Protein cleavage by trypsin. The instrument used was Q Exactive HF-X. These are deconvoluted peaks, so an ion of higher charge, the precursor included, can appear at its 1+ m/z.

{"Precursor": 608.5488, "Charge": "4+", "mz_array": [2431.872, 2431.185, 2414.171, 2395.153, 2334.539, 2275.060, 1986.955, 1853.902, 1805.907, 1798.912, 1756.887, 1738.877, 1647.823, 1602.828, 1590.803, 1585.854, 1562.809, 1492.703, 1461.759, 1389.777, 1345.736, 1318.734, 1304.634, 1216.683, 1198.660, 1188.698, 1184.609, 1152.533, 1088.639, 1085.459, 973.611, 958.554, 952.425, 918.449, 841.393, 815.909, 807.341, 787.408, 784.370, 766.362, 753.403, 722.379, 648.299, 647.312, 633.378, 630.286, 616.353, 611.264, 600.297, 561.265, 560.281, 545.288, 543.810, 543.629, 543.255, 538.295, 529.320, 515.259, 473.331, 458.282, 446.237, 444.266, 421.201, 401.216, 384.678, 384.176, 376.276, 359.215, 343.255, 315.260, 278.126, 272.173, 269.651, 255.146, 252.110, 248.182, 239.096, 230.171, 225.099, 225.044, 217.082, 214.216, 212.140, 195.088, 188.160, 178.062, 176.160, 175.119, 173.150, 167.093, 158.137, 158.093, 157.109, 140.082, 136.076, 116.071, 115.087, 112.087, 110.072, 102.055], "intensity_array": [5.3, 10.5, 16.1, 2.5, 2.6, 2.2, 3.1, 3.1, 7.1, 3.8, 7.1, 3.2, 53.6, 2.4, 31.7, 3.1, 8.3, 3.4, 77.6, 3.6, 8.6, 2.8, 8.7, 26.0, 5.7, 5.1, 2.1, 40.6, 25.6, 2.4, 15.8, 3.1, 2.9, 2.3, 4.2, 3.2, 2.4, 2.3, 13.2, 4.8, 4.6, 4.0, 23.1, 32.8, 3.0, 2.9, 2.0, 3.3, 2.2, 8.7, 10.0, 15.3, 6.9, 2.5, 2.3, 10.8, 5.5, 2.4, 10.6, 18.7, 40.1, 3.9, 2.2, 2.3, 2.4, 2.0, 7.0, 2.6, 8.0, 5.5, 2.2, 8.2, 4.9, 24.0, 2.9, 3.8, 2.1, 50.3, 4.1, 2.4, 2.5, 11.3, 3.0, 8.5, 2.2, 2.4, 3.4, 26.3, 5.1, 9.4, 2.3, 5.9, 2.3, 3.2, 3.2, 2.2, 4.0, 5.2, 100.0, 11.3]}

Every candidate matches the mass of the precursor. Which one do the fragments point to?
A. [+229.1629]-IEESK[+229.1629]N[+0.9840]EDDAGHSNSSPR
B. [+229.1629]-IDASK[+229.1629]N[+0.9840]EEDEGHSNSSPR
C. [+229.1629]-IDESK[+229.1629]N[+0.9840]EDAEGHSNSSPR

B = [+229.1629]-IDASK[+229.1629]N[+0.9840]EEDEGHSNSSPR.

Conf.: 0.95
What each peak is: 175.119 -> y1 +R; 272.173 -> y2 +P; 446.237 -> y4 +SS; 560.281 -> y5 +N; 647.312 -> y6 +S; 784.370 -> y7 +H; 841.393 -> y8 +G; 421.201 -> y8++; 1085.459 -> y10 +DE; 343.255 -> b1 +[+229.1629]-I; 458.282 -> b2 +D; 529.320 -> b3 +A; 616.353 -> b4 +S; 973.611 -> b5 +K[+229.1629]; 1088.639 -> b6 +N[+0.9840]; 1461.759 -> b9 +EED; 1590.803 -> b10 +E; 1647.823 -> b11 +G; 157.109 -> y1-H2O; 158.093 -> y1-NH3; 255.146 -> y2-NH3; 543.255 -> y5-NH3; 630.286 -> y6-NH3; 766.362 -> y7-H2O; 384.176 -> y7-NH3++; 952.425 -> y9-H2O; 722.379 -> b9-H2O++; 1853.902 -> b13-H2O; 315.260 -> a1; 1562.809 -> a10; 2431.185 -> p; 167.093 -> int(GH-CO); 195.088 -> int(GH); 225.099 -> int(HS); 102.055 -> imm E; 110.072 -> imm H; 112.087 -> imm R-NH3; 230.171 -> cleaved tag